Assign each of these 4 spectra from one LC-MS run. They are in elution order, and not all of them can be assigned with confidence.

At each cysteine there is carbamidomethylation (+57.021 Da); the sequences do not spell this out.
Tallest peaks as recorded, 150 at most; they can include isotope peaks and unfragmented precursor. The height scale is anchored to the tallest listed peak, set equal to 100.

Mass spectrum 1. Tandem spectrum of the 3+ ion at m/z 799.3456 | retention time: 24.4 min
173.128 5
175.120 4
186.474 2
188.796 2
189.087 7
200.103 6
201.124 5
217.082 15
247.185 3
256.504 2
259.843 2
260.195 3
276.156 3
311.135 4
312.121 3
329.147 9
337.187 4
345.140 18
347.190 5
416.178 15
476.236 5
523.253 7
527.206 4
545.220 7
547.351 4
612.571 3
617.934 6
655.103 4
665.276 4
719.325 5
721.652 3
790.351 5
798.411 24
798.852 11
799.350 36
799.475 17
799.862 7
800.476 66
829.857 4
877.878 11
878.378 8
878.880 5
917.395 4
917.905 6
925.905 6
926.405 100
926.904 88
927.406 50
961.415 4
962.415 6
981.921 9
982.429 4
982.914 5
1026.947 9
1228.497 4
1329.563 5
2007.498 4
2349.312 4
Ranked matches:
1) SEQAEPPAAADTHEAGDQN[Deamidated]EAEK (prob. 75%)
2) SEQAEPPAAADTHEAGDQ[Deamidated]NEAEK (prob. 20%)
The site of the modification is ambiguous.
Assigned peaks (first sequence): y18++ 926.405, y18++ isotope 926.904, y18++ 2nd isotope 927.406, b3 345.140, b2 217.082, b4 416.178, y17++ 877.878, int EQA 329.147, y19-H2O++ 981.921, y17++ isotope 878.378, int PPAAAD 523.253, b5 545.220, a2 189.087, y9 962.415, int QA 200.103, y6 719.325, y3 347.190, y4 476.236, y17++ 2nd isotope 878.880, y12 1329.563, y11 1228.497, y19-H2O++ isotope 982.429, b5-H2O 527.206, int PPAA 337.187, y18-H2O++ 917.395, int EQA-H2O 311.135, y12++ 665.276, y2 276.156

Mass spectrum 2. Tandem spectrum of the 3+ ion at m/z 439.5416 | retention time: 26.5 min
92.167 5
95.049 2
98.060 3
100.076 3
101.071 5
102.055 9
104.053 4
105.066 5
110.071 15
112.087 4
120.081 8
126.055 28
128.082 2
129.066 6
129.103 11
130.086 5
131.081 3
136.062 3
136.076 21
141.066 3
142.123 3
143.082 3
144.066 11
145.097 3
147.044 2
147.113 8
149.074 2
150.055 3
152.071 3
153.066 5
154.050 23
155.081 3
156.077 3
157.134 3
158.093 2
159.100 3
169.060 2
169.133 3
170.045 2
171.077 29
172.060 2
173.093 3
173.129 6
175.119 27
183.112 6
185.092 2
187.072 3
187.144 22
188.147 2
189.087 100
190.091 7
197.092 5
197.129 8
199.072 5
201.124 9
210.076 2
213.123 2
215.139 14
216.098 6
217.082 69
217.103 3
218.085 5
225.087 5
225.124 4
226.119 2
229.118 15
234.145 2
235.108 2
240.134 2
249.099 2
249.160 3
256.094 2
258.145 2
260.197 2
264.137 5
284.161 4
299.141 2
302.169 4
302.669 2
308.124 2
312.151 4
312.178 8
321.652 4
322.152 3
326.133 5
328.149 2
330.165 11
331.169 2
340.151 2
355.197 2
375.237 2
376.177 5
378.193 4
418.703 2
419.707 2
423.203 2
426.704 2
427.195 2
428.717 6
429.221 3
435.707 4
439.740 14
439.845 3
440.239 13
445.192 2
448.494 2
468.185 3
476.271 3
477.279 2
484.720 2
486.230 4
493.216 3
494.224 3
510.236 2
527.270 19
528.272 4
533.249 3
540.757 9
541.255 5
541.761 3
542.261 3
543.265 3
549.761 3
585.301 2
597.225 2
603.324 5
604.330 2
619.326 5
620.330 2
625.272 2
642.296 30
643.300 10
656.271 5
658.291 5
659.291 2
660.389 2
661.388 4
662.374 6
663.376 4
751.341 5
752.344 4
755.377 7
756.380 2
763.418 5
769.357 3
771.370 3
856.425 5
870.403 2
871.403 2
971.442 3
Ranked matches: unidentified

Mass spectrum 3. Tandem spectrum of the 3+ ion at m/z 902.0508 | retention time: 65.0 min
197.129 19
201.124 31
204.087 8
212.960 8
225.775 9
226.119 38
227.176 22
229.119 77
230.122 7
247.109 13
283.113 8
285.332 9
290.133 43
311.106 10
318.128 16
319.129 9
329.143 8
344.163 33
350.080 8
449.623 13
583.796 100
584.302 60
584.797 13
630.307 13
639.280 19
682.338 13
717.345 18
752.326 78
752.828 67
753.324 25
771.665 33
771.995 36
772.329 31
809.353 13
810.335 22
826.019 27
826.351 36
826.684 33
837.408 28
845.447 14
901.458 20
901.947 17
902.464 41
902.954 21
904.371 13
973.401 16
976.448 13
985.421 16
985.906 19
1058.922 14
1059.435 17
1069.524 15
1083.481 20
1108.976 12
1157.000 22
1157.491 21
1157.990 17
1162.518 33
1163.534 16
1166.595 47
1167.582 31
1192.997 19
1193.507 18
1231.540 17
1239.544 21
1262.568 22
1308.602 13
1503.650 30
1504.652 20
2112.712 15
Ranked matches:
1) VEYPVM[Oxidation]YSTDPEN[Deamidated]GHMFNCIQR (prob. 90%)
Assigned peaks: y12++ 752.326, b2 229.119, y12++ isotope 752.828, y19+++ isotope 771.995, y20+++ isotope 826.351, y19+++ 771.665, y20+++ 2nd isotope 826.684, y9 1162.518, int PVM[Oxidation] 344.163, a2 201.124, y19+++ 2nd isotope 772.329, y12 1503.650, y6 837.408, y20+++ 826.019, y12++ 2nd isotope 753.324, y19++ 1157.000, y12 isotope 1504.652, y10++ 639.280, b20-NH3++ 1192.997, b20-NH3++ isotope 1193.507, b8 985.421, y17++ 1058.922, b2 isotope 230.122

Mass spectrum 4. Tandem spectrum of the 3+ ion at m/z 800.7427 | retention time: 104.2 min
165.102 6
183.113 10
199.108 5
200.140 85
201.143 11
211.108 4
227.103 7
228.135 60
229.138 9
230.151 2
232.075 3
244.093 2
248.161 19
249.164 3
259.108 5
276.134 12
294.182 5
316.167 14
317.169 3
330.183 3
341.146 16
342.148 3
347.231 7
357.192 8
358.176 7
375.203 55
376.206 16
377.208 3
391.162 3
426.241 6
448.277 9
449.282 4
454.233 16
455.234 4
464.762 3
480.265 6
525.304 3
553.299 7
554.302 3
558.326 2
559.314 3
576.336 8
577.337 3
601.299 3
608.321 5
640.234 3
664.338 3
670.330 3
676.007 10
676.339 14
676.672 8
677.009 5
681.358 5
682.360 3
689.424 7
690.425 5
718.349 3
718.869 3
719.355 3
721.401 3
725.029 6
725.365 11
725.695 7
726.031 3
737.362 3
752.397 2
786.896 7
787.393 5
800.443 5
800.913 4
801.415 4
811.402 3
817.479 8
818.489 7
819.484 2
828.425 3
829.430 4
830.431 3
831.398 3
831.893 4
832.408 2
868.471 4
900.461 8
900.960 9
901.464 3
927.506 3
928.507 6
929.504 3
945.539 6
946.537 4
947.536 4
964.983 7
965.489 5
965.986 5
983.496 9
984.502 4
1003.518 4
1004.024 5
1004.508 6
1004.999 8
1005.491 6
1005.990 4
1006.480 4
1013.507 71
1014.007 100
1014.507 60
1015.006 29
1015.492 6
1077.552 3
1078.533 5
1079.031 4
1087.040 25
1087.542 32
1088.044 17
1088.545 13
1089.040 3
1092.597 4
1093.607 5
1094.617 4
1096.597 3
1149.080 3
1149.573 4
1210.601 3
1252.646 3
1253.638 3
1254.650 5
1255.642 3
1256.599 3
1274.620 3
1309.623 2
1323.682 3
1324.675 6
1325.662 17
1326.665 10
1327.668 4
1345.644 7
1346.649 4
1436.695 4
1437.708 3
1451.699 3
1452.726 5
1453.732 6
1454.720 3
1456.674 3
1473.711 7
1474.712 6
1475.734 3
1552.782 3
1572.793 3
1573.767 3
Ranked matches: no confident match

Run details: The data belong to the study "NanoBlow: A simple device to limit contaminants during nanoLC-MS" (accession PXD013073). Sample species: Mus musculus. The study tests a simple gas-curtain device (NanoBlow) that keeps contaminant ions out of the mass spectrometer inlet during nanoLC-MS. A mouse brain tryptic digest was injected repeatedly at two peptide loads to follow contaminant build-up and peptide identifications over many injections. Peptides were generated by digestion with trypsin. Precursors were fragmented using HCD; instrument: Q Exactive.